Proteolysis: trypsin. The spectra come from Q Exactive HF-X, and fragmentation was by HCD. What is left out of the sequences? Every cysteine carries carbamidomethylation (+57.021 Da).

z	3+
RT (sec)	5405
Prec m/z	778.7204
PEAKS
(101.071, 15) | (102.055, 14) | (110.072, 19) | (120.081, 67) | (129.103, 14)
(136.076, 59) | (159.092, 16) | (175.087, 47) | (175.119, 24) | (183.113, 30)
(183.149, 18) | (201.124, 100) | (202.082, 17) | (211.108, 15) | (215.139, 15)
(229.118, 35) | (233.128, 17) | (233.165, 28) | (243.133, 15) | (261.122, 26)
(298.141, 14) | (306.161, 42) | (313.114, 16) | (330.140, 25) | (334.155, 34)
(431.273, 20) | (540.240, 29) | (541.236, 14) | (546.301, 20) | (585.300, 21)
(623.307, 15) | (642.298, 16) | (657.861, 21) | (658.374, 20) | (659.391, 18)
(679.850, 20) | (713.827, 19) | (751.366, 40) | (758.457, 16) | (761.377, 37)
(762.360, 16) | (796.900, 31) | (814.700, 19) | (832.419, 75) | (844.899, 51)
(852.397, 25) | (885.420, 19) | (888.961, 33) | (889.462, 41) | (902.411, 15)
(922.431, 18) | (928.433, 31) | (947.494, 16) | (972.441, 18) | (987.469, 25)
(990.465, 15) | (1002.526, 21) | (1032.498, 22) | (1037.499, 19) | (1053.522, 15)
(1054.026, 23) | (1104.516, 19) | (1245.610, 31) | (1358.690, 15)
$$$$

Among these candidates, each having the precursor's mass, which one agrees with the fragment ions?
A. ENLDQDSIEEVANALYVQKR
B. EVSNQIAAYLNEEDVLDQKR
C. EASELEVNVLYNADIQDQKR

Result: B, EVSNQIAAYLNEEDVLDQKR.

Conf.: 90%
Peak annotations: a2 = 201.124 | y14++ = 832.419 | immonium Y = 136.076 | y15++ 13C = 889.462 | y12++ = 761.377 | b2 = 229.118 | y15++ = 888.961 | y10 = 1245.610 | y13++ = 796.900 | b5-H2O = 540.240 | internal SNQ = 330.140 | y1 = 175.119 | y18++ 13C = 1054.026 | y8 = 1002.526 | y3 = 431.273 | y4 = 546.301 | y11++ = 679.850 | y5 = 659.391 | internal SN = 202.082 | y6 = 758.457 | immonium Q = 101.071 | y11 = 1358.690 | y18++ = 1053.522 | y10++ = 623.307 | b2-H2O = 211.108 | b3-H2O = 298.141 | a1 = 102.055